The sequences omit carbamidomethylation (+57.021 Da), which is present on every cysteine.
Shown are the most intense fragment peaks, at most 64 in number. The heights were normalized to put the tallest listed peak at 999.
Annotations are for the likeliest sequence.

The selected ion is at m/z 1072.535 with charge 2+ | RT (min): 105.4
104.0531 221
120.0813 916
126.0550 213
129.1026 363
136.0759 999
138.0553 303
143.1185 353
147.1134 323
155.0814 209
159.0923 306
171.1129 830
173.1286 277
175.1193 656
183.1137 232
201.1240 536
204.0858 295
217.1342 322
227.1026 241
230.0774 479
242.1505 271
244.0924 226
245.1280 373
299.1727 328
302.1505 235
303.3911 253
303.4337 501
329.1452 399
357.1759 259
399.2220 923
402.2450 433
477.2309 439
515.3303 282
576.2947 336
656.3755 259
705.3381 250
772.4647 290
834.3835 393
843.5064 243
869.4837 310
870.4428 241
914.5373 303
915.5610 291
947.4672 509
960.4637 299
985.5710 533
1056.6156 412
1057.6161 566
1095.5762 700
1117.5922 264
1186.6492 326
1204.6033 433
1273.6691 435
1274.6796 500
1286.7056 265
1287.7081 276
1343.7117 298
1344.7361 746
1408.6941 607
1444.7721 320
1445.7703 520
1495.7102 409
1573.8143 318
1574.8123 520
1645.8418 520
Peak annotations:
m/z 120.0813: imm. F
m/z 129.1026: y1-H2O
m/z 147.1134: y1
m/z 173.1286: a2
m/z 183.1137: b2-H2O
m/z 201.1240: b2
m/z 302.1505: internal FGP
m/z 477.2309: y4
m/z 576.2947: y5
m/z 705.3381: y6
m/z 834.3835: y7
m/z 870.4428: y16^2
m/z 947.4672: y8
m/z 1117.5922: y10
m/z 1204.6033: y11
m/z 1408.6941: y13
m/z 1495.7102: y14
Plausible peptides:
  VTFGPFSGFSGIIEEVNSEK (near certain)
Modifications: none
Calculated monoisotopic mass: 2143.0474 Da
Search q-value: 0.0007
Measured neutral mass: 2143.055 Da
Probable second peptide in the scan: AVLDVAETGTEAAAATGVIGGIR/2 at m/z 1071.58, with b2 171.1129, y1 175.1193, b4 399.2220, y4 402.2450, y5 515.3303, y8 772.4647, y9 843.5064, y10 914.5373, y12 1056.6156, y14 1286.7056, y16 1444.7721, y17 1573.8143

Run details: The sample was digested using trypsin. MS/MS fragmentation: HCD.